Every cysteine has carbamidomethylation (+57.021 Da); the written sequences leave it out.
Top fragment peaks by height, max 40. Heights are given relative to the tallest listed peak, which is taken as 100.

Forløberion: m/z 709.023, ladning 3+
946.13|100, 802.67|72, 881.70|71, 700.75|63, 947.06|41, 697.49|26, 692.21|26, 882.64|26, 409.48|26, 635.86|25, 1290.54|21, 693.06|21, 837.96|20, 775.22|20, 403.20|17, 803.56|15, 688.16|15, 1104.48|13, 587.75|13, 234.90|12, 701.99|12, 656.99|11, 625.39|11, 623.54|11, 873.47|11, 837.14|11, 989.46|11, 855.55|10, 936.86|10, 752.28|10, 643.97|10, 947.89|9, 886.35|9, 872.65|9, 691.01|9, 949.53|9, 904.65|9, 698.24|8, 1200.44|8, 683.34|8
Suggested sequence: AYQ[Deamidated]SATTAAEAELPPTHPIR
How sure: weak
Labelled peaks: 623.54 (y5), 409.48 (y7++ +PP), 837.96 (y16++), 881.70 (y17++ +S), 946.13 (y18++ +Q[Deamidated]), 656.99 (y12-H2O++), 872.65 (y17-H2O++), 752.28 (y14++ or b15++), 802.67 (y15++ or b16++)

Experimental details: Peptides were produced with trypsin as the protease. MS2 fragmentation method: CID. The fragment scans are low resolution (about ±0.5 m/z).